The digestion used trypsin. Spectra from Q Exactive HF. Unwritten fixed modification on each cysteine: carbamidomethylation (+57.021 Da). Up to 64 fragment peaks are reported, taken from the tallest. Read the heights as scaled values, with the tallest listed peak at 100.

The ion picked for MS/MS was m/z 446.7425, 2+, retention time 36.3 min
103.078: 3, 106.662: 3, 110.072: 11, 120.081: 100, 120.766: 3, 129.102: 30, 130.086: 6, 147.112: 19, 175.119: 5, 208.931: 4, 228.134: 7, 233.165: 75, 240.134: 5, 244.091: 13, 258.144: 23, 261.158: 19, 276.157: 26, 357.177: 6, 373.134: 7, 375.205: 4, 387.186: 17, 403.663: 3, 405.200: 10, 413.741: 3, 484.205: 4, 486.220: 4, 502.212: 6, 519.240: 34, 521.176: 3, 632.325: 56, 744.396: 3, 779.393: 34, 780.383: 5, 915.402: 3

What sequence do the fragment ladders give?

Taking the precursor at m/z 446.7425 with its charge of 2+, we get a neutral mass of 891.470 Da.

y ions: C-terminus first, starting mass water plus a proton (19.018):
y1 147.112: +128.094 = K
y2 276.157: +129.045 = E
y3 405.200: +129.043 = E
y4 519.240: +114.040 = N
y5 632.325: +113.085 = L/I
y6 779.393: +147.068 = F
Subtracting the last y ion from MH+: 113.08 = L/I

The match is the peptide LFINEEK. Its calculated mass is 891.470 Da. Caveat: nothing in these steps tells L from I.

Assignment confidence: firm
Peak annotations:
120.081 imm F
233.165 a2
632.325 y5
779.393 y6
519.240 y4
129.102 y1-H2O
276.157 y2
258.144 y2-H2O
147.112 y1
261.158 b2
387.186 y3-H2O
244.091 internal NE
405.200 y3
228.134 internal IN
373.134 internal NEE
130.086 y1-NH3
357.177 internal INE
502.212 y4-NH3
375.205 internal FIN
486.220 internal INEE